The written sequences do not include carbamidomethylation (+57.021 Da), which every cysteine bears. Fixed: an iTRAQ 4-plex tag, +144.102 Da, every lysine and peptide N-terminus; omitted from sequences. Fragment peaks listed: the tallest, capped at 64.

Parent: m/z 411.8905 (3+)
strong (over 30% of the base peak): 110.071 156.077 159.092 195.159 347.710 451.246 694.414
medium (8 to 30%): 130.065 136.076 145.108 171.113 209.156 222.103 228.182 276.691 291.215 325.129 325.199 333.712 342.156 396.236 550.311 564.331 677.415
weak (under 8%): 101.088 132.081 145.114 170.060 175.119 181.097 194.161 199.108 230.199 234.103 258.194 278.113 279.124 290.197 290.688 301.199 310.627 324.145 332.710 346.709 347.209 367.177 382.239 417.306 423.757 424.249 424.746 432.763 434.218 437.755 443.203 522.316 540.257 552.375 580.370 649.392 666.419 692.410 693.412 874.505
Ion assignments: 110.071 immonium H, 136.076 immonium Y, 145.108 whole tag, 156.077 y1, 159.092 immonium W, 171.113 PT-CO internal, 181.097 PT-H2O internal, 199.108 PT internal, 209.156 b1^2, 222.103 y3^2, 278.113 YN internal, 290.688 b2^2, 324.145 y2-H2O, 342.156 y2, 347.710 b3^2, 396.236 b4^2, 417.306 b1, 437.755 b5-H2O^2, 443.203 y3, 540.257 y4, 552.375 a2, 580.370 b2, 666.419 a3, 694.414 b3, 874.505 b5-H2O
Peptide: KYNPTWH
Reliability: high
Also possible: none
Modifications: only the fixed ones
Monoisotopic mass: 1232.6546 Da
Bond coverage: 6 of 6
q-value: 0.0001
Neutral mass: 1232.650 Da
Termini: one end was not made by the enzyme
Stretches of unproven order: none

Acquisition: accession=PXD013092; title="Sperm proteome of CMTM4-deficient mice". The sample comes from Mus musculus. Proteolysis: trypsin. Mass spectrometer used: Q Exactive.